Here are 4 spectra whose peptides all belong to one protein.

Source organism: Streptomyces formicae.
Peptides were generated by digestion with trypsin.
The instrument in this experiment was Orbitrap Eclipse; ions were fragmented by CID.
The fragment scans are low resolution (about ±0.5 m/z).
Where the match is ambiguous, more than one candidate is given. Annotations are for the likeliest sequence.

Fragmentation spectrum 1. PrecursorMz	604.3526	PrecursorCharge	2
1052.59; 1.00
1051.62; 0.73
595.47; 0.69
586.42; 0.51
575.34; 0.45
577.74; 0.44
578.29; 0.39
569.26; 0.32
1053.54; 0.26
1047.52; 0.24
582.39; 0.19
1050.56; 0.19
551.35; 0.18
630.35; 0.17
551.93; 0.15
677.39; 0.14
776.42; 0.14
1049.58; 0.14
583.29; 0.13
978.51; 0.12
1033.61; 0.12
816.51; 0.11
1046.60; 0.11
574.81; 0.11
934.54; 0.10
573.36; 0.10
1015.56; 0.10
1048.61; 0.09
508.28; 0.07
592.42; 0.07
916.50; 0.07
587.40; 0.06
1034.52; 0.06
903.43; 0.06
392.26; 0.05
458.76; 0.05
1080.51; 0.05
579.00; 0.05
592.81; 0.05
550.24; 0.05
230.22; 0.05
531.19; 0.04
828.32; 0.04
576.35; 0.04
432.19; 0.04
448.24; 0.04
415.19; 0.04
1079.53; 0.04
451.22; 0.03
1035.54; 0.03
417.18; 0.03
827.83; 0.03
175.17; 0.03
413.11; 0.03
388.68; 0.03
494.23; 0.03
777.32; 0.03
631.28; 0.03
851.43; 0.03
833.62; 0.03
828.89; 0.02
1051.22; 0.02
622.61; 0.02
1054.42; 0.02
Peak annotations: 175.17 (y1 +R), 432.19 (y4 +GTV), 630.35 (y6 +VV), 816.51 (y8 +GE), 392.26 (b1 +[+304.2071]-S), 578.29 (b3 +GE), 677.39 (b4 +V), 776.42 (b5 +V), 833.62 (b6 +G), 934.54 (b7 +T), 1033.61 (b8 +V), 415.19 (y4-NH3), 916.50 (b7-H2O), 1015.56 (b8-H2O), 550.24 (a3), 595.47 (prec-H2O++), 631.28 (y6 13C), 777.32 (b5 13C), 1034.52 (b8 13C)
Rank 1: [+304.2071]-SGEVVGTVR
Certainty: firm

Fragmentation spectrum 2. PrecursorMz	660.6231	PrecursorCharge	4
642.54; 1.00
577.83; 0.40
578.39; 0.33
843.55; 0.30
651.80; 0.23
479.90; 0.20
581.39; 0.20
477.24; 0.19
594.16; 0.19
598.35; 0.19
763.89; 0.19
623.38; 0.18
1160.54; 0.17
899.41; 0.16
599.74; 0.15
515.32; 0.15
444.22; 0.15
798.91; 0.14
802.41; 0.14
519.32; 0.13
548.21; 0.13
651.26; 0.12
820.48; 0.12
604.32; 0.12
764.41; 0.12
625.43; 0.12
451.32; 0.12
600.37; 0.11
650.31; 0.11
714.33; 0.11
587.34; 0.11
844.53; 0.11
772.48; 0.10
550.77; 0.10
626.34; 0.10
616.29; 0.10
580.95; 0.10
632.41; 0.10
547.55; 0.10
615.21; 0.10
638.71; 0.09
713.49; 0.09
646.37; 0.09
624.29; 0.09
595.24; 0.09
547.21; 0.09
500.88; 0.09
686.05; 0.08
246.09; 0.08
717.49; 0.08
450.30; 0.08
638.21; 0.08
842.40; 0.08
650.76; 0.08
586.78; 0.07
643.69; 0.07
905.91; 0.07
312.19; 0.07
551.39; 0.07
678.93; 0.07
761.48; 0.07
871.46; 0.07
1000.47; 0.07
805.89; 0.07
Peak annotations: 246.09 (y2 +AR), 598.35 (y6), 713.49 (y7 +D), 842.40 (y8 +E), 899.41 (y9 +G), 450.30 (y9++), 1000.47 (y10 +T), 500.88 (y10++), 805.89 (y17++), 905.91 (y20++ +GAA), 547.21 (b2 +[+304.2071]-EL), 646.37 (b3 +V), 717.49 (b4 +A), 686.05 (b12++), 714.33 (b13++ +G), 763.89 (b14++ +V), 820.48 (b15++ +L), 871.46 (b16++ +T), 581.39 (y6-NH3), 761.48 (y16-H2O++), 519.32 (a2)
Rank 1: [+304.2071]-ELVALGAAAQAAGVLTGEDPAAIAR
Certainty: firm

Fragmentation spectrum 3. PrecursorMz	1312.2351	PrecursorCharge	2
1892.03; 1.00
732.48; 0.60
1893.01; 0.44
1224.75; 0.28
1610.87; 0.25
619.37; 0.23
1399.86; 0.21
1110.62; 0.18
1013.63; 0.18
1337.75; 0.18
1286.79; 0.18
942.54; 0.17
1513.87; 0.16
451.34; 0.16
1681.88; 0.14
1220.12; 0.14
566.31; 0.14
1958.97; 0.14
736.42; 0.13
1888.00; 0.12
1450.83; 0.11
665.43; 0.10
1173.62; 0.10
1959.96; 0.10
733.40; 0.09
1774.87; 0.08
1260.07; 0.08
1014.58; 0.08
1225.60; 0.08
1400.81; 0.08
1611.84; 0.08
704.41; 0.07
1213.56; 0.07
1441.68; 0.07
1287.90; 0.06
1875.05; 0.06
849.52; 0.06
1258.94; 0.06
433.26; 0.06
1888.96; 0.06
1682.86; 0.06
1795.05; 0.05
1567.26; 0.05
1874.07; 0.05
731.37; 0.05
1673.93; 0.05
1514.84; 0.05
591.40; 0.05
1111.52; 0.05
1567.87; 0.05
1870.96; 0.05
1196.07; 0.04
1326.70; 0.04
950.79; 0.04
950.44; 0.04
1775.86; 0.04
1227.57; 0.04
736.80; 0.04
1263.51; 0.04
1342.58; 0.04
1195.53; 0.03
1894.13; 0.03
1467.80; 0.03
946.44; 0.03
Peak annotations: 451.34 (y1 +K[+304.2071]), 566.31 (y2 +D), 665.43 (y3 +V), 736.42 (y4 +A), 849.52 (y5 +L), 950.79 (y6 +T), 1110.62 (y7 +C[+57.0215]), 1224.75 (y8 +N), 1337.75 (y9 +L), 1450.83 (y10 +I), 1610.87 (y11 +C[+57.0215]), 1681.88 (y12 +A), 1795.05 (y13 +L), 1892.03 (y14 +P), 946.44 (y14++), 433.26 (b2 +[+304.2071]-GA), 619.37 (b3 +W), 732.48 (b4 +L), 942.54 (b6 +PL), 1013.63 (b7 +A), 1173.62 (b8 +C[+57.0215]), 1286.79 (b9 +I), 1399.86 (b10 +L), 1513.87 (b11 +N), 1673.93 (b12 +C[+57.0215]), 1774.87 (b13 +T), 1888.00 (b14 +L), 1958.97 (b15 +A), 1874.07 (y14-H2O), 1870.96 (b14-NH3), 591.40 (a3), 704.41 (a4), 733.40 (b4 13C), 1014.58 (b7 13C), 1111.52 (y7 13C), 1225.60 (y8 13C), 1287.90 (b9 13C), 1400.81 (b10 13C), 1514.84 (b11 13C), 1611.84 (y11 13C), 1682.86 (y12 13C), 1775.86 (b13 13C), 1888.96 (b14 13C), 1893.01 (y14 13C), 1959.96 (b15 13C)
Rank 1: [+304.2071]-GAWLPLAC[+57.0215]ILNC[+57.0215]TLAVDK[+304.2071]
Certainty: firm

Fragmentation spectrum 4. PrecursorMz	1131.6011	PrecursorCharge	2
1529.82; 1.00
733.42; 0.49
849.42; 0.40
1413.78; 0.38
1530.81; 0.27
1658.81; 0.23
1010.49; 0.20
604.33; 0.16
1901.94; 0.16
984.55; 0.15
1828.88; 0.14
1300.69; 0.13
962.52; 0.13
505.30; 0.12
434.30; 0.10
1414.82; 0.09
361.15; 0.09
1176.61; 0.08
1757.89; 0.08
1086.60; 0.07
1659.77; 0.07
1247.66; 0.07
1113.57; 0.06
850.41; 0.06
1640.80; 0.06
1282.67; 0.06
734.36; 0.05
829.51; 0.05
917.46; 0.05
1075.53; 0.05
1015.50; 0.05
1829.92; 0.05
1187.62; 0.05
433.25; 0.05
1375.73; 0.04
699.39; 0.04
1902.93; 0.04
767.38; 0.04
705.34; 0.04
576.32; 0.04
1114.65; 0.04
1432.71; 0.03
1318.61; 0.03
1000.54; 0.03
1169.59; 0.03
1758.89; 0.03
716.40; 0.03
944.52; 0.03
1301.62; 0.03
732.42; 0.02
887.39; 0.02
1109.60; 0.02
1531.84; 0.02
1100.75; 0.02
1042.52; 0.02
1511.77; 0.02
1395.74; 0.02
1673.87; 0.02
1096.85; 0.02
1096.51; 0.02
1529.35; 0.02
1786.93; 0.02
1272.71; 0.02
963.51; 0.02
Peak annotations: 361.15 (y3 +GER), 849.42 (y7), 962.52 (y8 +L), 1075.53 (y9 +L), 1176.61 (y10 +T), 1247.66 (y11 +A), 1318.61 (y12 +A), 1375.73 (y13 +G), 1432.71 (y14 +G), 1529.82 (y15 +P), 1658.81 (y16 +E), 1757.89 (y17 +V), 1828.88 (y18 +A), 434.30 (b1 +[+304.2071]-E), 505.30 (b2 +A), 604.33 (b3 +V), 733.42 (b4 +E), 887.39 (b6 +PG), 1015.50 (b8 +GA), 1086.60 (b9 +A), 1187.62 (b10 +T), 1300.69 (b11 +L), 1413.78 (b12 +L), 1673.87 (b14 +PY), 1786.93 (b15 +L), 1901.94 (b16 +D), 1511.77 (y15-H2O), 1640.80 (y16-H2O), 716.40 (b4-NH3), 1169.59 (b10-H2O), 1282.67 (b11-H2O), 1395.74 (b12-H2O), 576.32 (a3), 705.34 (a4), 1272.71 (a11), 850.41 (y7 13C), 963.51 (y8 13C), 1414.82 (b12 13C), 1530.81 (y15 13C), 1659.77 (y16 13C), 1758.89 (y17 13C), 1829.92 (y18 13C), 1902.93 (b16 13C)
Rank 1: [+304.2071]-EAVEPGGAATLLPYLDGER
Certainty: firm

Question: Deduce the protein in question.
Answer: Xylulose kinase (xylB, A0A291Q227).

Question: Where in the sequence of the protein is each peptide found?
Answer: SGEVVGTVR (215-223), GAWLPLACILNCTLAVDK (290-307), EAVEPGGAATLLPYLDGER (317-335), ELVALGAAAQAAGVLTGEDPAAIAR (419-443).

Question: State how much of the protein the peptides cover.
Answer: They cover 15% of the protein, 71 of its 484 residues.